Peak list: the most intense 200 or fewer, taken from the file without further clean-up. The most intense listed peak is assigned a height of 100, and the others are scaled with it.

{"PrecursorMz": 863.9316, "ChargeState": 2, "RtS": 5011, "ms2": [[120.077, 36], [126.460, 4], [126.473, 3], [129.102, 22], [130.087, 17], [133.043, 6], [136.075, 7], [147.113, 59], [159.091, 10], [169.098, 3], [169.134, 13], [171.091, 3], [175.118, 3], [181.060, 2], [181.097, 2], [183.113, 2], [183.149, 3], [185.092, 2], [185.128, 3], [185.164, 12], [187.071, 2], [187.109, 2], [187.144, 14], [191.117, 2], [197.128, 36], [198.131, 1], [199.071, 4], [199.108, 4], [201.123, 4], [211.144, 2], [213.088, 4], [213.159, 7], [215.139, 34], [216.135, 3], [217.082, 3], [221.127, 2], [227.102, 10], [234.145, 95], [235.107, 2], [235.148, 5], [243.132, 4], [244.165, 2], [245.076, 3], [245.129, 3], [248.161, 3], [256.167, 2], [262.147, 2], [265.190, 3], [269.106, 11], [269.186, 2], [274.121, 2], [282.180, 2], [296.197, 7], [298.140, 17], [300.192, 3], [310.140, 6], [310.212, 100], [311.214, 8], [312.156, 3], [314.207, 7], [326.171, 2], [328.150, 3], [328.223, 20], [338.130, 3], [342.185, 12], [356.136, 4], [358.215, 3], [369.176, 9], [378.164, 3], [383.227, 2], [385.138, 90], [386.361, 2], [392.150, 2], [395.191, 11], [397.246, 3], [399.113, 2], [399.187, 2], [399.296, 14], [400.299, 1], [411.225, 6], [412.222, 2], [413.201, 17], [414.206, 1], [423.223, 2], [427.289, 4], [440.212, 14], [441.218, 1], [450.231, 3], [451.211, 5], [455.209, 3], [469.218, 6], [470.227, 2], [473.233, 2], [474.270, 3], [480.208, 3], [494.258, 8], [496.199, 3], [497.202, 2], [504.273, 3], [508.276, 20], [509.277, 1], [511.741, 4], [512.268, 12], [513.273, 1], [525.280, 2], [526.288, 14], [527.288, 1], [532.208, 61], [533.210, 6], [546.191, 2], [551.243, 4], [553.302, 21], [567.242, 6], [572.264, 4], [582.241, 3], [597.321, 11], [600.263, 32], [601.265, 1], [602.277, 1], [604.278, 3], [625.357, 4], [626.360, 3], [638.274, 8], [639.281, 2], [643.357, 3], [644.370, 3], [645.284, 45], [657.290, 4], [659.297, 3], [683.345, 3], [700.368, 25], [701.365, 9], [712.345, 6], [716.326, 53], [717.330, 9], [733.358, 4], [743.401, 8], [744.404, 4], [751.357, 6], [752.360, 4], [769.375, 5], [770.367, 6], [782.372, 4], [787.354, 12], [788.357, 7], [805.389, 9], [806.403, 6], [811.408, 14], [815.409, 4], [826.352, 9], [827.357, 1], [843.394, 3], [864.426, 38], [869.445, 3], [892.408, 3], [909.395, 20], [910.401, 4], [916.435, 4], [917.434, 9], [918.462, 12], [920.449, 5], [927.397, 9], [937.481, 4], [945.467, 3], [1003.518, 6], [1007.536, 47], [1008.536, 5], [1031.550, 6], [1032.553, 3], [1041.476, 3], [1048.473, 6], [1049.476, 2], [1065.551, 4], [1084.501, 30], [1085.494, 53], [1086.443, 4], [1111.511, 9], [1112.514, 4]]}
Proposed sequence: LTLVSEPEAAALFC(+47.98)SK [probable, 90%]
Molecular formula: C75H123N17O27S; Calculated mass: 1725.8495 Da; Matched intensity: 53%; Backbone bonds with an ion: 11 of 15; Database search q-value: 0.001; Neutral mass: 1725.849 Da; Residues the ladder does not order: L1-T2, S5-E6, P7-A9
Matched peaks:
| m/z | ion |
|---|---|
| 129.102 | y1-H2O |
| 130.087 | y1-NH3 |
| 147.113 | y1 |
| 169.098 | internal-VS-H2O |
| 185.128 | internal-AL |
| 185.164 | internal-LV-CO |
| 187.109 | internal-VS |
| 187.144 | a2 |
| 197.128 | b2-H2O |
| 198.131 | b2-H2O isotope |
| 199.071 | internal-SE-H2O |
| 199.108 | internal-EP-CO |
| 213.159 | internal-LV |
| 215.139 | b2 |
| 216.135 | y2-H2O |
| 217.082 | internal-SE |
| 227.102 | internal-EP |
| 234.145 | y2 |
| 235.148 | y2 isotope |
| 256.167 | internal-AAL |
| 282.180 | internal-LVS-H2O |
| 296.197 | internal-TLV-H2O |
| 298.140 | internal-PEA |
| 300.192 | internal-LVS |
| 310.212 | b3-H2O |
| 311.214 | b3-H2O isotope |
| 314.207 | internal-TLV |
| 328.223 | b3 |
| 369.176 | internal-PEAA |
| 385.138 | y3 |
| 399.296 | a4 |
| 400.299 | a4 isotope |
| 413.201 | internal-VSEP |
| 414.206 | internal-VSEP isotope |
| 427.289 | b4 |
| 440.212 | internal-PEAAA |
| 441.218 | internal-PEAAA isotope |
| 532.208 | y4 |
| 533.210 | y4 isotope |
| 553.302 | internal-PEAAAL |
| 625.357 | b6-H2O |
| 626.360 | b6-H2O isotope |
| 643.357 | b6 |
| 645.284 | y5 |
| 716.326 | y6 |
| 717.330 | y6 isotope |
| 787.354 | y7 |
| 788.357 | y7 isotope |
| 1084.501 | y10 |

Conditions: The sample analysed here came from Sordaria macrospora. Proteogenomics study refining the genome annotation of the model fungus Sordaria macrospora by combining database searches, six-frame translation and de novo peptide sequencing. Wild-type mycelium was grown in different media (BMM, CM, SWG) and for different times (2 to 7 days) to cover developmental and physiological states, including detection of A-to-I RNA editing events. The sample: strain: R19027 (wild type); genotype: wild type; genome: PRJNA391581; material: mycelium; time: 7 days; medium: BMM liquid medium; method: trypsin digestion, pH 8. The peptides result from digestion with trypsin.